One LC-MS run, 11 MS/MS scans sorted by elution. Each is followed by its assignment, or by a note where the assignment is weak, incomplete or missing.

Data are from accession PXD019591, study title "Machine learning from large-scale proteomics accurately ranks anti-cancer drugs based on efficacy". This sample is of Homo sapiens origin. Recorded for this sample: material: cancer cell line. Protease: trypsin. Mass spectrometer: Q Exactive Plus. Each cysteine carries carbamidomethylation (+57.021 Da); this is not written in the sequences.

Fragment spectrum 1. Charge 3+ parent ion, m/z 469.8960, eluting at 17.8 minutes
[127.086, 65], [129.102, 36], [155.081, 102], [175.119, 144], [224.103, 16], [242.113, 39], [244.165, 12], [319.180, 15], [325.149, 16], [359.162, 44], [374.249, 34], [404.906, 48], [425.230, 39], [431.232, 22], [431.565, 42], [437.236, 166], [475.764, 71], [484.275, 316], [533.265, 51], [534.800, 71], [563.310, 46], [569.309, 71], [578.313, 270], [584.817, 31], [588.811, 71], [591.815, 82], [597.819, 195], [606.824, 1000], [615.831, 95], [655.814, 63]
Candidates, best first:
- PGSTPSRPSS(+79.97)AKR: doubtful, 35%
- PGSTPSRPS(+79.97)SAKR: doubtful, 35%
- PGSTPS(+79.97)RPSSAKR: doubtful, 30%
Precursor neutral mass: 1406.666 Da
Fragment annotation (first sequence):
175.12,y1+
374.25,y3+
533.27,y9++
655.81,y12++
155.08,b2+
242.11,b3+
484.28,y9-H3PO4++
534.80,y10-H3PO4++
578.31,y11-H3PO4++
606.82,y12-H3PO4++
224.10,b3-H2O+
325.15,b4-H2O+
127.09,a2+
437.24,parent-H3PO4+++

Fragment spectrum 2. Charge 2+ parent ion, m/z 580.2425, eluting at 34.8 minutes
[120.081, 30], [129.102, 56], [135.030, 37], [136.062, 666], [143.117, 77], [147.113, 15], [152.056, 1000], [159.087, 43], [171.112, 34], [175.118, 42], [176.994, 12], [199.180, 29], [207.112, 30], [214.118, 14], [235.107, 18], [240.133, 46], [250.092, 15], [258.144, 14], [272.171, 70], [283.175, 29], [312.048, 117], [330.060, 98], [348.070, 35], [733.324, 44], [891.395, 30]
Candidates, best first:
- GLSAYDNS(+79.97)PR: leaning, 65%
Precursor neutral mass: 1158.470 Da
Fragment annotation:
175.12,y1+
272.17,y2+
171.11,b2+
258.14,b3+
733.32,y6-H3PO4+
891.40,y8-H3PO4+
240.13,b3-H2O+
143.12,a2+

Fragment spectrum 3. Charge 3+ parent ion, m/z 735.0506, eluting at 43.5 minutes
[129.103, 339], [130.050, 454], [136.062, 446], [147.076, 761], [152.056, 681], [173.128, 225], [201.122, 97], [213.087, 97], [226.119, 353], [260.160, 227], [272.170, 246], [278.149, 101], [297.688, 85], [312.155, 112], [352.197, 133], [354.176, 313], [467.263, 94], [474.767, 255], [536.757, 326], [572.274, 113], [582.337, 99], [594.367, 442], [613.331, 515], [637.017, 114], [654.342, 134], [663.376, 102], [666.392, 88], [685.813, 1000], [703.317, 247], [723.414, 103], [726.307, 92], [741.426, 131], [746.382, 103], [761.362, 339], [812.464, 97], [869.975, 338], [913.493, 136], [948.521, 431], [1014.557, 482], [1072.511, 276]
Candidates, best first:
- TS(+79.97)PKPAVVETVTTAKPQQIQ: leaning, 75%
- T(+79.97)SPKPAVVETVTTAKPQQIQ: doubtful, 10%
Precursor neutral mass: 2202.130 Da
Fragment annotation (first sequence):
147.08,y1+
260.16,y2+
613.33,y5+
741.43,y6+
812.46,y7+
1014.56,y9+
761.36,b7+
130.05,y1-NH3+
663.38,b7-H3PO4+
1072.51,b10-H2O+
536.76,b10-H2O++
354.18,internal-PQQ
467.26,internal-PQQI

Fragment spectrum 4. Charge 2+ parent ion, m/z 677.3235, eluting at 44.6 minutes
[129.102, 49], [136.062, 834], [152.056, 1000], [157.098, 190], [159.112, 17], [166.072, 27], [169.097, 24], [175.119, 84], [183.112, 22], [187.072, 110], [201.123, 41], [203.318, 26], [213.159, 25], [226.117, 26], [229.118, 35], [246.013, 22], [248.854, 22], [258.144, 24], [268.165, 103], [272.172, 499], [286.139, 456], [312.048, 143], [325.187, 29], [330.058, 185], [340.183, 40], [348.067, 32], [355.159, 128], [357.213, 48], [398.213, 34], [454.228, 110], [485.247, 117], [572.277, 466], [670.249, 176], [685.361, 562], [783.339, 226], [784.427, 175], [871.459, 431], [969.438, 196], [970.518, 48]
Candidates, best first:
- VGEVSVLSSGS(+79.97)PR: fairly confident, 95%
Modified residues: phosphorylation on S11
Mass error: -0.9 ppm
Intensity explained: 59%
Precursor neutral mass: 1352.632 Da
Peptide ends: one end was not made by the enzyme
Fragment annotation:
175.12,y1+
272.17,y2+
670.25,y6+
783.34,y7+
969.44,y9+
157.10,b2+
286.14,b3+
398.21,y4-H3PO4+
485.25,y5-H3PO4+
572.28,y6-H3PO4+
685.36,y7-H3PO4+
784.43,y8-H3PO4+
871.46,y9-H3PO4+
454.23,b5-H2O+
129.10,a2+
258.14,a3+
183.11,internal-LS-H2O
187.07,internal-GE
201.12,internal-LS
213.16,internal-VL
229.12,internal-EV

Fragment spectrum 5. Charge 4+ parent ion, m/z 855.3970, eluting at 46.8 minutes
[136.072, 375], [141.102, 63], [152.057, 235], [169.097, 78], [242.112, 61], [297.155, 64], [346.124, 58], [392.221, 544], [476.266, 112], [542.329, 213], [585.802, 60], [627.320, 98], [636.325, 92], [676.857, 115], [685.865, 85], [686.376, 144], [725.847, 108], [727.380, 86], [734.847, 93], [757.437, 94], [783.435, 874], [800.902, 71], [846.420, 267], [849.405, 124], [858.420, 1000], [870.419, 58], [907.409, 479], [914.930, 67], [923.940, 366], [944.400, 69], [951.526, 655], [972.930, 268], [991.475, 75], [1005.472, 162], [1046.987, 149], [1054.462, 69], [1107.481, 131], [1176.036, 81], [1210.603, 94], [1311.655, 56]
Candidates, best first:
- S(+79.97)RPEAVSHPLNTVTEDMYTN(+0.98)GSPAPGSPAQVK: fairly confident, 90%
Modified residues: phosphorylation on S1 and deamidation on N20
Mass error: +1.2 ppm
Intensity explained: 79%
Precursor neutral mass: 3417.559 Da
Fragment annotation:
542.33,y5+
686.38,y7+
783.44,y8+
392.22,y8++
951.53,y10+
476.27,y10++
1210.60,y13+
1311.66,y14+
944.40,b8+
734.85,b13++
907.41,b16++
972.93,b17++
1054.46,b18++
846.42,b8-H3PO4+
585.80,b11-H3PO4++
636.33,b12-H3PO4++
685.87,b13-H3PO4++
725.85,b13-H2O++
800.90,b15-H3PO4++
858.42,b16-H3PO4++
923.94,b17-H3PO4++
1005.47,b18-H3PO4++
141.10,internal-PA-CO
169.10,internal-PA
242.11,internal-GSP
297.16,internal-PAQ
346.12,internal-TED

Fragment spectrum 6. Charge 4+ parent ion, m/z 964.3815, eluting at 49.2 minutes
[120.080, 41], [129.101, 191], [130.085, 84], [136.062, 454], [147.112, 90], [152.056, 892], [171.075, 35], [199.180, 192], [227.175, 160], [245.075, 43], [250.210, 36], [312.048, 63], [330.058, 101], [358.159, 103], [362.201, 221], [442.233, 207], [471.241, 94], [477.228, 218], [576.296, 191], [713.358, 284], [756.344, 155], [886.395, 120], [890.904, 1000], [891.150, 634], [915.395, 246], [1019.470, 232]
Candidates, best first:
- ILDELDKDDSTHESLS(+79.97)QES(+79.97)ES(+79.97)EEDGIHVDSQK: doubtful, 20%
- ILDELDKDDSTHES(+79.97)LSQES(+79.97)ES(+79.97)EEDGIHVDSQK: doubtful, 10%
- ILDELDKDDSTHES(+79.97)LS(+79.97)QESES(+79.97)EEDGIHVDSQK: doubtful, 10%
- ILDELDKDDSTHES(+79.97)LS(+79.97)QES(+79.97)ESEEDGIHVDSQK: doubtful, 10%
Precursor neutral mass: 3853.497 Da
Fragment annotation (first sequence):
147.11,y1+
362.20,y3+
477.23,y4+
576.30,y5+
713.36,y6+
442.23,y8++
227.18,b2+
471.24,b4+
756.34,b13++
129.10,y1-H2O+
130.09,y1-NH3+
890.90,b16-H3PO4++
1019.47,b18-H3PO4++
199.18,a2+
245.08,internal-DE
358.16,internal-LDE

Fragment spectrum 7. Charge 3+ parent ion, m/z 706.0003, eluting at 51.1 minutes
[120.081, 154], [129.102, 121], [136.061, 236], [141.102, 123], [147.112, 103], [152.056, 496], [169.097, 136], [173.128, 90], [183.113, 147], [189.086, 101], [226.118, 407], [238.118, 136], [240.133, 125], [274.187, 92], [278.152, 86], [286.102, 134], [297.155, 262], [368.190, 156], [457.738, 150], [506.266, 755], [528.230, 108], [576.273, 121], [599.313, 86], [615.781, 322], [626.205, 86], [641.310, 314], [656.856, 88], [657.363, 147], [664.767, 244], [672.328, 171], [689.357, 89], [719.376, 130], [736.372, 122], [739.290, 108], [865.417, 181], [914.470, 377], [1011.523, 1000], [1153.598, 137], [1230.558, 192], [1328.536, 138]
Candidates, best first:
- IES(+79.97)SELVTTCQAETLAGVK: doubtful, 30%
- IESS(+79.97)ELVTTCQAETLAGVK: doubtful, 25%
Precursor neutral mass: 2114.979 Da
Fragment annotation (first sequence):
147.11,y1+
689.36,y13++
626.21,b5+
739.29,b6+
1328.54,b11+
129.10,y1-H2O+
528.23,b5-H3PO4+
641.31,b6-H3PO4+
1230.56,b11-H3PO4+

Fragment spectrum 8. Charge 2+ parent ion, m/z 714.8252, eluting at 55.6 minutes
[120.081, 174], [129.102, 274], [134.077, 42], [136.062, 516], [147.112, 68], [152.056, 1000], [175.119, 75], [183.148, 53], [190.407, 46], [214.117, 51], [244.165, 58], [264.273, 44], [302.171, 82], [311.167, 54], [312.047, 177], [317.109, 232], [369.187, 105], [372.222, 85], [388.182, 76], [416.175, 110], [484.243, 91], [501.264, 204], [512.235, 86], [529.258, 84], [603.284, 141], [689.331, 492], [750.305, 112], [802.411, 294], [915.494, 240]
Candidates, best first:
- SDNVLLGMEGS(+79.97)VK: fairly confident, 90%
Modified residues: phosphorylation on S11
Mass error: -0.6 ppm
Intensity explained: 44%
Precursor neutral mass: 1427.636 Da
Fragment annotation:
147.11,y1+
317.11,b3+
416.18,b4+
529.26,b5+
129.10,y1-H2O+
372.22,y4-H3PO4+
501.26,y5-H3PO4+
689.33,y7-H3PO4+
802.41,y8-H3PO4+
915.49,y9-H3PO4+
512.24,b5-NH3+
388.18,a4+

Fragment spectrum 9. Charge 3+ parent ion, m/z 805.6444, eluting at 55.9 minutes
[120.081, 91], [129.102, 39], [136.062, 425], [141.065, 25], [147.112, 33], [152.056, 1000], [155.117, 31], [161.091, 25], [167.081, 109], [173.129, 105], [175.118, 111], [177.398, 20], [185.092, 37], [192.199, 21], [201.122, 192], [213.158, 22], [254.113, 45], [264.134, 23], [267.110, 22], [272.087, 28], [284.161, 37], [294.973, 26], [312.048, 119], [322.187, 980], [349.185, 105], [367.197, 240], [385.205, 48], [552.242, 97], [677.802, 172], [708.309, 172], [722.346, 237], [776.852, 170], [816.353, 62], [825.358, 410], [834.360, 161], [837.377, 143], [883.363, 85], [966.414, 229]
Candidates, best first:
- LSTT(+79.97)PS(+79.97)PTSS(+79.97)LHEDGVEDFR: doubtful, 20%
- LSTT(+79.97)PS(+79.97)PTS(+79.97)SLHEDGVEDFR: doubtful, 15%
- LSTT(+79.97)PS(+79.97)PT(+79.97)SSLHEDGVEDFR: doubtful, 10%
- LST(+79.97)TPS(+79.97)PTSS(+79.97)LHEDGVEDFR: doubtful, 5%
Precursor neutral mass: 2413.911 Da
Fragment annotation (first sequence):
175.12,y1+
322.19,y2+
722.35,y6+
837.38,y7+
966.41,y8+
552.24,y9++
201.12,b2+
284.16,b3-H2O+
385.21,b4-H3PO4+
173.13,a2+
120.08,Imm-F

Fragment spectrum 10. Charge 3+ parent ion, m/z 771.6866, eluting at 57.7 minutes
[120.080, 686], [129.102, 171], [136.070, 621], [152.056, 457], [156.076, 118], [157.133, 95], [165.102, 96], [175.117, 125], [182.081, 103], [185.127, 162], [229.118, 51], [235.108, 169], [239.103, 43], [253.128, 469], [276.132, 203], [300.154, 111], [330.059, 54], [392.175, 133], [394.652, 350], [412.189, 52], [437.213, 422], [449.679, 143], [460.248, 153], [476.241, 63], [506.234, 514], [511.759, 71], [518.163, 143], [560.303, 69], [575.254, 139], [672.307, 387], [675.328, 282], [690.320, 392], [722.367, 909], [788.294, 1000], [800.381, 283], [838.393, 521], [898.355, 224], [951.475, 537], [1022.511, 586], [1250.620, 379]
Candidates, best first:
- KSTGSVDYLALDFQPSS(+79.97)PSPH: fairly confident, 95%
Modified residues: phosphorylation on S17
Mass error: +0.8 ppm
Intensity explained: 63%
Precursor neutral mass: 2312.038 Da
Peptide ends: one end was not made by the enzyme
Fragment annotation:
156.08,y1+
253.13,y2+
437.21,y4+
788.29,y7+
394.65,y7++
560.30,b6+
675.33,b7+
838.39,b8+
951.48,b9+
476.24,b9++
1022.51,b10+
511.76,b10++
1250.62,b12+
506.23,y5-H3PO4+
690.32,y7-H3PO4+
449.68,y8-H2O++
300.15,b3-NH3+
157.13,internal-LA-CO
185.13,internal-LA
229.12,internal-LD
276.13,internal-FQ
120.08,Imm-F

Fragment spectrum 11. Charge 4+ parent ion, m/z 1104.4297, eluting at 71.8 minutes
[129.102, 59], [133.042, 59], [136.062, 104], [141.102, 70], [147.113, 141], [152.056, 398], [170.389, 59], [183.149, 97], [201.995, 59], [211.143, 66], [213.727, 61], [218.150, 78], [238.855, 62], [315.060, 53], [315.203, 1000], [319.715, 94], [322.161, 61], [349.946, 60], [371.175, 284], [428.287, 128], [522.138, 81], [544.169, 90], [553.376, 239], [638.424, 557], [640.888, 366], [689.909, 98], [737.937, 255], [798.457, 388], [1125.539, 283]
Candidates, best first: unassigned
Precursor neutral mass: 4413.690 Da